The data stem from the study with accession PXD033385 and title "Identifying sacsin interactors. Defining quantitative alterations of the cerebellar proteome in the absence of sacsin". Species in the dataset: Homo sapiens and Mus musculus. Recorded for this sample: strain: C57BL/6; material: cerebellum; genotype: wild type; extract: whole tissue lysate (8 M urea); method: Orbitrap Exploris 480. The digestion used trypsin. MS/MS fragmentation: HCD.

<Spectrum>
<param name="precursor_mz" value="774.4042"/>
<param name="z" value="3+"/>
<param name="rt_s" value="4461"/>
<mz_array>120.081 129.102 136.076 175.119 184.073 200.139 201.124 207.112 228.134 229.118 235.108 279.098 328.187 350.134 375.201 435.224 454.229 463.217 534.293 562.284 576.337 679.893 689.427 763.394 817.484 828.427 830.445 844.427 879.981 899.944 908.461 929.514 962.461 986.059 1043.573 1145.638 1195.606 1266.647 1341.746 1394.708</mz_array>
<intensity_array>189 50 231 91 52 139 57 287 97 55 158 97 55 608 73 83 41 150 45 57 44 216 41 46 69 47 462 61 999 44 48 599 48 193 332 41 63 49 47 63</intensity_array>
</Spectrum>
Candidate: NLFPENLVQACFQQIQTVTK
Probability: 90%
Next best: n/a
Mods: none
Precursor mass error: +1.0 ppm
Intensity explained: 15%
Bond coverage: 9 of 19
Stretches of unproven order: N1-L2, P4-L7, C11-Q13, Q16-K20
Peak identities: 576.337 [y5], 689.427 [y6], 817.484 [y7], 1195.606 [y10], 1266.647 [y11], 1394.708 [y12], 228.134 [b2], 375.201 [b3], 828.427 [b7], 129.102 [y1-H2O], 200.139 [a2], 120.081 [F immonium]